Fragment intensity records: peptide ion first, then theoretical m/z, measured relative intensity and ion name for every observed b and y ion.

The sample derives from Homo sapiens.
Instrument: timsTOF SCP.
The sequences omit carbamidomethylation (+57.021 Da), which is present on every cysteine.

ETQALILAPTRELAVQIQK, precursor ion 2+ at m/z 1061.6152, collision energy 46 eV
mz:359.16 y:100 annotation:b3+
mz:388.26 y:82 annotation:y3+
mz:543.28 y:44 annotation:b5+
mz:615.38 y:35 annotation:y5+
mz:656.36 y:81 annotation:b6+
mz:937.54 y:95 annotation:b9+
mz:1353.78 y:72 annotation:y12+

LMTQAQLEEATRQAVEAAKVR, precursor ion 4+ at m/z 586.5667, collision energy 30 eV
mz:245.13 y:19 annotation:b2+
mz:337.20 y:45 annotation:y6++
mz:402.28 y:67 annotation:y3+
mz:473.32 y:32 annotation:y4+
mz:544.36 y:71 annotation:y5+
mz:545.28 y:36 annotation:b5+
mz:564.34 y:49 annotation:y10++
mz:650.38 y:91 annotation:y12++
mz:673.33 y:22 annotation:b6+
mz:673.40 y:65 annotation:y6+
mz:686.85 y:36 annotation:b12++
mz:714.90 y:81 annotation:y13++
mz:772.47 y:65 annotation:y7+
mz:779.42 y:38 annotation:y14++
mz:835.93 y:34 annotation:b15++
mz:835.96 y:95 annotation:y15++
mz:843.50 y:42 annotation:y8+
mz:900.45 y:52 annotation:b16++
mz:935.51 y:100 annotation:y17++
mz:971.56 y:34 annotation:y9+

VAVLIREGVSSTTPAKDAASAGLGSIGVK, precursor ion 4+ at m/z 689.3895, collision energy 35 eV
mz:270.18 y:48 annotation:b3+
mz:303.20 y:46 annotation:y3+
mz:337.22 y:41 annotation:y7++
mz:383.27 y:45 annotation:b4+
mz:416.29 y:40 annotation:y4+
mz:419.76 y:15 annotation:b8++
mz:503.32 y:29 annotation:y5+
mz:560.34 y:51 annotation:y6+
mz:573.31 y:80 annotation:y13++
mz:637.36 y:55 annotation:y14++
mz:673.42 y:100 annotation:y7+
mz:705.90 y:34 annotation:b14++
mz:721.40 y:54 annotation:y16++
mz:730.45 y:78 annotation:y8+
mz:771.93 y:27 annotation:y17++
mz:801.48 y:35 annotation:y9+
mz:805.47 y:57 annotation:b16++
mz:822.45 y:54 annotation:y18++
mz:838.51 y:7 annotation:b8+
mz:888.51 y:57 annotation:y10+
mz:898.50 y:42 annotation:b18++
mz:909.48 y:36 annotation:y20++
mz:937.58 y:42 annotation:b9+
mz:959.55 y:16 annotation:y11+
mz:977.53 y:36 annotation:b20++
mz:1030.59 y:45 annotation:y12+
mz:1145.62 y:14 annotation:y13+

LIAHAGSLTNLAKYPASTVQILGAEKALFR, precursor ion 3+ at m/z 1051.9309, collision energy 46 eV
mz:298.21 y:31 annotation:b3+
mz:435.27 y:79 annotation:y3+
mz:489.77 y:69 annotation:b10++
mz:506.31 y:63 annotation:y4+
mz:563.33 y:50 annotation:b6+
mz:634.40 y:90 annotation:y5+
mz:650.36 y:31 annotation:b7+
mz:763.45 y:41 annotation:y6+
mz:834.48 y:65 annotation:y7+
mz:850.99 y:100 annotation:y16++
mz:864.49 y:63 annotation:b9+
mz:891.50 y:38 annotation:y8+
mz:932.52 y:54 annotation:y17++
mz:1004.59 y:72 annotation:y9+
mz:1019.06 y:69 annotation:b20++
mz:1117.67 y:31 annotation:y10+
mz:1245.73 y:41 annotation:y11+

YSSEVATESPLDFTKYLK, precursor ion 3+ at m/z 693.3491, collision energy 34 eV
mz:260.20 y:16 annotation:y2+
mz:423.26 y:54 annotation:y3+
mz:467.18 y:38 annotation:b4+
mz:551.36 y:65 annotation:y4+
mz:562.82 y:71 annotation:y9++
mz:606.34 y:89 annotation:y10++
mz:637.28 y:24 annotation:b6+
mz:652.40 y:18 annotation:y5+
mz:670.86 y:100 annotation:y11++
mz:721.38 y:72 annotation:y12++
mz:738.33 y:55 annotation:b7+
mz:756.90 y:54 annotation:y13++
mz:799.47 y:31 annotation:y6+
mz:806.44 y:84 annotation:y14++
mz:867.37 y:34 annotation:b8+
mz:870.96 y:57 annotation:y15++
mz:914.47 y:37 annotation:y16++
mz:914.50 y:55 annotation:y7+
mz:957.99 y:80 annotation:y17++
mz:1027.58 y:29 annotation:y8+
mz:1124.64 y:20 annotation:y9+

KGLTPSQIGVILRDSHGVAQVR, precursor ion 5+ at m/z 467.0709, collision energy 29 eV
mz:274.19 y:53 annotation:y2+
mz:299.21 y:25 annotation:b3+
mz:383.72 y:68 annotation:y7++
mz:400.26 y:31 annotation:b4+
mz:402.25 y:88 annotation:y3+
mz:427.24 y:91 annotation:y8++
mz:473.28 y:100 annotation:y4+
mz:484.75 y:67 annotation:y9++
mz:562.80 y:86 annotation:y10++
mz:572.35 y:74 annotation:y5+
mz:584.34 y:96 annotation:b6+
mz:619.34 y:99 annotation:y11++
mz:629.37 y:78 annotation:y6+
mz:675.88 y:62 annotation:y12++
mz:712.40 y:56 annotation:b7+
mz:725.42 y:46 annotation:y13++
mz:753.93 y:73 annotation:y14++
mz:810.47 y:45 annotation:y15++
mz:853.46 y:25 annotation:y8+

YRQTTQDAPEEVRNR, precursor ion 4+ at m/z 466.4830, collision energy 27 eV
mz:320.17 y:91 annotation:b2+
mz:401.71 y:72 annotation:y6++
mz:448.23 y:38 annotation:b3+
mz:450.24 y:89 annotation:y7++
mz:485.76 y:98 annotation:y8++
mz:543.27 y:85 annotation:y9++
mz:549.28 y:58 annotation:b4+
mz:607.30 y:100 annotation:y10++
mz:650.33 y:70 annotation:b5+
mz:673.37 y:25 annotation:y5+
mz:778.38 y:53 annotation:b6+
mz:899.47 y:64 annotation:y7+

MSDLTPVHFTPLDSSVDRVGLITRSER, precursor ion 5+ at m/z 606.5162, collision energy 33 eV
mz:304.16 y:74 annotation:y2+
mz:334.11 y:54 annotation:b3+
mz:391.19 y:29 annotation:y3+
mz:437.76 y:48 annotation:y7++
mz:441.21 y:39 annotation:b8++
mz:466.27 y:100 annotation:y8++
mz:515.80 y:61 annotation:y9++
mz:593.85 y:51 annotation:y10++
mz:645.29 y:20 annotation:b6+
mz:744.42 y:8 annotation:y13++
mz:761.43 y:51 annotation:y6+
mz:787.93 y:48 annotation:y14++
mz:845.45 y:40 annotation:y15++
mz:950.52 y:41 annotation:y17++
mz:1186.70 y:37 annotation:y10+

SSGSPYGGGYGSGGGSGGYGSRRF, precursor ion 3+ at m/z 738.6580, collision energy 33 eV
mz:232.09 y:10 annotation:b3+
mz:319.12 y:38 annotation:b4+
mz:322.19 y:3 annotation:y2+
mz:416.18 y:13 annotation:b5+
mz:421.72 y:4 annotation:y7++
mz:450.23 y:4 annotation:y8++
mz:478.29 y:2 annotation:y3+
mz:493.74 y:2 annotation:y9++
mz:522.25 y:5 annotation:y10++
mz:550.77 y:2 annotation:y11++
mz:565.32 y:1 annotation:y4+
mz:579.24 y:9 annotation:b6+
mz:579.28 y:1 annotation:y12++
mz:622.34 y:3 annotation:y5+
mz:622.79 y:7 annotation:y13++
mz:636.26 y:5 annotation:b7+
mz:651.30 y:23 annotation:y14++
mz:693.28 y:2 annotation:b8+
mz:732.83 y:13 annotation:y15++
mz:750.31 y:5 annotation:b9+
mz:761.35 y:20 annotation:y16++
mz:785.41 y:2 annotation:y6+
mz:789.86 y:13 annotation:y17++
mz:818.37 y:100 annotation:y18++
mz:842.43 y:1 annotation:y7+
mz:899.45 y:3 annotation:y8+
mz:899.90 y:43 annotation:y19++
mz:913.37 y:3 annotation:b10+
mz:946.89 y:1 annotation:b22++
mz:948.42 y:12 annotation:y20++
mz:970.39 y:2 annotation:b11+
mz:991.94 y:4 annotation:y21++
mz:1020.45 y:23 annotation:y22++
mz:1024.94 y:1 annotation:b23++
mz:1043.50 y:2 annotation:y10+
mz:1063.97 y:2 annotation:y23++
mz:1157.54 y:2 annotation:y12+
mz:1171.47 y:1 annotation:b14+
mz:1228.49 y:1 annotation:b15+
mz:1244.58 y:1 annotation:y13+
mz:1315.52 y:3 annotation:b16+

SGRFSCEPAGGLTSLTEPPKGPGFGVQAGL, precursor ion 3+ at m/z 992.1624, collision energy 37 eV
mz:260.16 y:28 annotation:y3+
mz:388.22 y:42 annotation:y4+
mz:448.23 y:34 annotation:b4+
mz:487.29 y:25 annotation:y5+
mz:525.23 y:64 annotation:b10++
mz:535.26 y:22 annotation:b5+
mz:544.31 y:19 annotation:y6+
mz:553.74 y:34 annotation:b11++
mz:612.84 y:100 annotation:y13++
mz:660.80 y:39 annotation:b13++
mz:691.38 y:30 annotation:y7+
mz:695.29 y:40 annotation:b6+
mz:704.32 y:42 annotation:b14++
mz:748.40 y:51 annotation:y8+
mz:760.86 y:36 annotation:b15++
mz:811.39 y:17 annotation:b16++
mz:824.34 y:14 annotation:b7+
mz:845.45 y:32 annotation:y9+
mz:875.91 y:51 annotation:b17++
mz:902.47 y:19 annotation:y10+
mz:1037.01 y:45 annotation:b20++
mz:1065.52 y:22 annotation:b21++
mz:1224.67 y:29 annotation:y13+

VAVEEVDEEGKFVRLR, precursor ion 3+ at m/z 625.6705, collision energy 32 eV
mz:399.22 y:100 annotation:b4+
mz:409.77 y:32 annotation:y6++
mz:438.28 y:73 annotation:y7++
mz:567.32 y:54 annotation:y9++
mz:624.84 y:83 annotation:y10++
mz:674.37 y:50 annotation:y11++
mz:690.44 y:47 annotation:y5+
mz:738.89 y:91 annotation:y12++
mz:803.42 y:90 annotation:y13++
mz:852.95 y:61 annotation:y14++
mz:888.47 y:28 annotation:y15++

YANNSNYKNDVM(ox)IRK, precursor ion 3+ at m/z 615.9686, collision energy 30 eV
mz:235.11 y:51 annotation:b2+
mz:303.21 y:26 annotation:y2+
mz:331.70 y:45 annotation:y5++
mz:349.15 y:35 annotation:b3+
mz:510.29 y:50 annotation:y8++
mz:550.23 y:53 annotation:b5+
mz:563.33 y:8 annotation:y4+
mz:591.82 y:57 annotation:y9++
mz:648.84 y:53 annotation:y10++
mz:662.40 y:48 annotation:y5+
mz:664.27 y:90 annotation:b6+
mz:692.36 y:89 annotation:y11++
mz:715.80 y:68 annotation:b12++
mz:749.38 y:100 annotation:y12++
mz:777.43 y:38 annotation:y6+
mz:806.40 y:61 annotation:y13++
mz:827.33 y:57 annotation:b7+
mz:841.92 y:75 annotation:y14++
mz:891.47 y:37 annotation:y7+
mz:1019.57 y:82 annotation:y8+

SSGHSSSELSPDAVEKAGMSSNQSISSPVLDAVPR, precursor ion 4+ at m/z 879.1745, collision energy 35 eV
mz:433.76 y:97 annotation:y8++
mz:436.69 y:91 annotation:b9++
mz:442.28 y:71 annotation:y4+
mz:477.27 y:100 annotation:y9++
mz:480.21 y:99 annotation:b10++
mz:520.79 y:31 annotation:y10++
mz:543.22 y:76 annotation:b6+
mz:557.30 y:71 annotation:y5+
mz:670.39 y:66 annotation:y6+
mz:759.29 y:13 annotation:b8+
mz:863.90 y:57 annotation:b18++
mz:866.51 y:49 annotation:y8+
mz:872.37 y:60 annotation:b9+
mz:953.54 y:29 annotation:y9+
mz:959.41 y:41 annotation:b10+
mz:1040.57 y:46 annotation:y10+
mz:1240.69 y:86 annotation:y12+

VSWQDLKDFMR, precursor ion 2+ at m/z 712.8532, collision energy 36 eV
mz:306.16 y:68 annotation:y2+
mz:373.19 y:10 annotation:b3+
mz:453.23 y:91 annotation:y3+
mz:568.25 y:82 annotation:y4+
mz:616.27 y:36 annotation:b5+
mz:696.35 y:44 annotation:y5+
mz:729.36 y:34 annotation:b6+
mz:809.43 y:100 annotation:y6+
mz:924.46 y:56 annotation:y7+
mz:972.48 y:37 annotation:b8+
mz:1052.52 y:53 annotation:y8+
mz:1238.60 y:32 annotation:y9+